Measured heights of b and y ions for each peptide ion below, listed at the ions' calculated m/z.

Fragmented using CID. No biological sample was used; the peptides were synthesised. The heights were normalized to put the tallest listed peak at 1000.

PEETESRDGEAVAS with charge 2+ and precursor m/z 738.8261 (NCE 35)
- m/z 227.103 intensité 20 <b2>
- m/z 356.145 intensité 60 <b3>
- m/z 457.193 intensité 20 <b4>
- m/z 472.701 intensité 30 <b8++>
- m/z 501.212 intensité 10 <b9++>
- m/z 565.733 intensité 110 <b10++>
- m/z 586.235 intensité 50 <b5>
- m/z 601.252 intensité 1000 <b11++>
- m/z 650.786 intensité 760 <b12++>
- m/z 673.268 intensité 20 <b6>
- m/z 686.305 intensité 390 <b13++>
- m/z 690.300 intensité 10 <y13++>
- m/z 804.385 intensité 20 <y8>
- m/z 829.369 intensité 90 <b7>
- m/z 891.417 intensité 70 <y9>
- m/z 944.396 intensité 70 <b8>
- m/z 1001.417 intensité 20 <b9>
- m/z 1020.459 intensité 20 <y10>
- m/z 1121.507 intensité 30 <y11>
- m/z 1130.460 intensité 80 <b10>
- m/z 1201.497 intensité 120 <b11>
- m/z 1250.550 intensité 40 <y12>
- m/z 1300.565 intensité 40 <b12>

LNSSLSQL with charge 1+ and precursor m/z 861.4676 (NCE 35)
- m/z 260.160 intensité 20 <y2>
- m/z 315.166 intensité 20 <b3>
- m/z 347.193 intensité 90 <y3>
- m/z 402.198 intensité 60 <b4>
- m/z 460.277 intensité 90 <y4>
- m/z 515.282 intensité 350 <b5>
- m/z 547.309 intensité 130 <y5>
- m/z 602.314 intensité 200 <b6>
- m/z 634.341 intensité 340 <y6>
- m/z 730.373 intensité 1000 <b7>
- m/z 748.384 intensité 100 <y7>

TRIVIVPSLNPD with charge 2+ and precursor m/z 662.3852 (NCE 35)
- m/z 231.098 intensité 350 <y2>
- m/z 345.140 intensité 90 <y3>
- m/z 371.240 intensité 10 <b3>
- m/z 458.225 intensité 30 <y4>
- m/z 470.309 intensité 40 <b4>
- m/z 490.319 intensité 30 <b9++>
- m/z 545.257 intensité 40 <y5>
- m/z 547.340 intensité 110 <b10++>
- m/z 583.393 intensité 360 <b5>
- m/z 595.866 intensité 300 <b11++>
- m/z 611.861 intensité 50 <y11++>
- m/z 642.309 intensité 780 <y6>
- m/z 682.461 intensité 1000 <b6>
- m/z 741.378 intensité 310 <y7>
- m/z 779.514 intensité 20 <b7>
- m/z 854.462 intensité 40 <y8>
- m/z 866.546 intensité 20 <b8>
- m/z 953.530 intensité 20 <y9>
- m/z 979.630 intensité 220 <b9>
- m/z 1093.673 intensité 1000 <b10>

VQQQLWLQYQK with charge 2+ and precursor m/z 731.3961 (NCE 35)
- m/z 228.134 intensité 110 <b2>
- m/z 275.171 intensité 70 <y2>
- m/z 356.193 intensité 90 <b3>
- m/z 438.235 intensité 470 <y3>
- m/z 484.251 intensité 120 <b4>
- m/z 566.293 intensité 680 <y4>
- m/z 597.336 intensité 450 <b5>
- m/z 617.833 intensité 370 <y9++>
- m/z 679.377 intensité 670 <y5>
- m/z 681.862 intensité 80 <y10++>
- m/z 783.415 intensité 350 <b6>
- m/z 865.457 intensité 1000 <y6>
- m/z 896.499 intensité 430 <b7>
- m/z 978.541 intensité 390 <y7>
- m/z 1024.557 intensité 320 <b8>
- m/z 1106.599 intensité 290 <y8>
- m/z 1187.621 intensité 180 <b9>
- m/z 1234.658 intensité 540 <y9>
- m/z 1315.679 intensité 170 <b10>

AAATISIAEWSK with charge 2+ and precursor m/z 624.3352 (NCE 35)
- m/z 214.119 intensité 30 <b3>
- m/z 234.145 intensité 90 <y2>
- m/z 315.166 intensité 90 <b4>
- m/z 410.714 intensité 390 <y7++>
- m/z 420.224 intensité 310 <y3>
- m/z 428.250 intensité 280 <b5>
- m/z 515.282 intensité 90 <b6>
- m/z 517.779 intensité 30 <y9++>
- m/z 549.267 intensité 510 <y4>
- m/z 553.298 intensité 120 <y10++>
- m/z 588.817 intensité 10 <y11++>
- m/z 620.304 intensité 40 <y5>
- m/z 699.404 intensité 160 <b8>
- m/z 733.388 intensité 230 <y6>
- m/z 820.420 intensité 1000 <y7>
- m/z 828.446 intensité 90 <b9>
- m/z 933.504 intensité 260 <y8>
- m/z 1014.525 intensité 70 <b10>
- m/z 1034.552 intensité 130 <y9>
- m/z 1101.557 intensité 70 <b11>
- m/z 1105.589 intensité 100 <y10>

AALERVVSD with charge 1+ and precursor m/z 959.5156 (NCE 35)
- m/z 385.208 intensité 40 <b4>
- m/z 541.309 intensité 350 <b5>
- m/z 575.315 intensité 340 <y5>
- m/z 640.378 intensité 140 <b6>
- m/z 704.357 intensité 40 <y6>
- m/z 739.446 intensité 190 <b7>
- m/z 817.441 intensité 60 <y7>
- m/z 826.478 intensité 1000 <b8>
- m/z 888.479 intensité 30 <y8>

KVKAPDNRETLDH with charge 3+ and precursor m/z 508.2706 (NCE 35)
- m/z 156.077 intensité 70 <y1>
- m/z 228.171 intensité 30 <b2>
- m/z 271.104 intensité 30 <y2>
- m/z 356.266 intensité 20 <b3>
- m/z 384.188 intensité 10 <y3>
- m/z 427.303 intensité 30 <b4>
- m/z 442.715 intensité 1000 <y7++>
- m/z 455.267 intensité 70 <b8++>
- m/z 485.235 intensité 80 <y4>
- m/z 500.228 intensité 340 <y8++>
- m/z 519.788 intensité 90 <b9++>
- m/z 548.755 intensité 120 <y9++>
- m/z 570.312 intensité 20 <b10++>
- m/z 584.273 intensité 170 <y10++>
- m/z 614.278 intensité 50 <y5>
- m/z 626.854 intensité 50 <b11++>
- m/z 639.382 intensité 560 <b6>
- m/z 648.321 intensité 330 <y11++>
- m/z 684.367 intensité 380 <b12++>
- m/z 697.855 intensité 340 <y12++>
- m/z 884.422 intensité 20 <y7>

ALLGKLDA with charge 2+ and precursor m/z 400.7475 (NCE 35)
- m/z 185.128 intensité 370 <b2>
- m/z 298.213 intensité 120 <b3>
- m/z 298.710 intensité 20 <b6++>
- m/z 308.687 intensité 90 <y6++>
- m/z 356.224 intensité 20 <b7++>
- m/z 365.229 intensité 30 <y7++>
- m/z 503.282 intensité 310 <y5>
- m/z 596.413 intensité 20 <b6>
- m/z 616.366 intensité 1000 <y6>
- m/z 711.440 intensité 40 <b7>

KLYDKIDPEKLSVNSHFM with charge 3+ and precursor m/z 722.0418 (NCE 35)
- m/z 242.186 intensité 10 <b2>
- m/z 297.127 intensité 40 <y2>
- m/z 434.186 intensité 20 <y3>
- m/z 438.745 intensité 60 <b7++>
- m/z 487.271 intensité 10 <b8++>
- m/z 520.277 intensité 100 <b4>
- m/z 521.218 intensité 50 <y4>
- m/z 531.774 intensité 80 <y9++>
- m/z 551.793 intensité 30 <b9++>
- m/z 596.295 intensité 10 <y10++>
- m/z 615.840 intensité 140 <b10++>
- m/z 635.261 intensité 100 <y5>
- m/z 644.821 intensité 1000 <y11++>
- m/z 648.372 intensité 70 <b5>
- m/z 672.382 intensité 660 <b11++>
- m/z 702.335 intensité 50 <y12++>
- m/z 715.898 intensité 30 <b12++>
- m/z 734.329 intensité 40 <y6>
- m/z 758.877 intensité 20 <y13++>
- m/z 761.456 intensité 30 <b6>
- m/z 765.432 intensité 50 <b13++>
- m/z 821.361 intensité 170 <y7>
- m/z 822.924 intensité 190 <y14++>
- m/z 865.970 intensité 40 <b15++>
- m/z 876.483 intensité 540 <b7>
- m/z 880.438 intensité 40 <y15++>
- m/z 934.445 intensité 320 <y8>
- m/z 961.969 intensité 210 <y16++>
- m/z 1008.033 intensité 20 <b17++>
- m/z 1018.512 intensité 220 <y17++>
- m/z 1062.540 intensité 30 <y9>
- m/z 1102.578 intensité 50 <b9>
- m/z 1288.635 intensité 40 <y11>

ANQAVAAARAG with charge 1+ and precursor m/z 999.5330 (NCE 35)
- m/z 303.178 intensité 10 <y3>
- m/z 314.146 intensité 30 <b3>
- m/z 374.215 intensité 70 <y4>
- m/z 385.183 intensité 100 <b4>
- m/z 445.252 intensité 10 <y5>
- m/z 484.251 intensité 140 <b5>
- m/z 516.289 intensité 70 <y6>
- m/z 555.289 intensité 80 <b6>
- m/z 615.357 intensité 90 <y7>
- m/z 626.326 intensité 110 <b7>
- m/z 686.394 intensité 90 <y8>
- m/z 697.363 intensité 160 <b8>
- m/z 814.453 intensité 60 <y9>
- m/z 853.464 intensité 1000 <b9>
- m/z 924.501 intensité 290 <b10>
- m/z 928.496 intensité 50 <y10>

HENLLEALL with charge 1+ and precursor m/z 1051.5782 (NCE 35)
- m/z 494.236 intensité 50 <b4>
- m/z 607.320 intensité 120 <b5>
- m/z 736.362 intensité 190 <b6>
- m/z 807.400 intensité 400 <b7>
- m/z 920.484 intensité 1000 <b8>

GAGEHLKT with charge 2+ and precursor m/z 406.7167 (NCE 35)
- m/z 120.066 intensité 121 <y1>
- m/z 129.066 intensité 224 <b2>
- m/z 186.087 intensité 34 <b3>
- m/z 248.160 intensité 224 <y2>
- m/z 249.655 intensité 52 <y4++>
- m/z 283.140 intensité 69 <b6++>
- m/z 314.177 intensité 69 <y5++>
- m/z 315.130 intensité 86 <b4>
- m/z 342.687 intensité 500 <y6++>
- m/z 347.188 intensité 604 <b7++>
- m/z 361.245 intensité 224 <y3>
- m/z 378.206 intensité 224 <y7++>
- m/z 452.189 intensité 190 <b5>
- m/z 498.303 intensité 207 <y4>
- m/z 565.273 intensité 1000 <b6>
- m/z 627.346 intensité 52 <y5>
- m/z 684.367 intensité 414 <y6>
- m/z 693.368 intensité 621 <b7>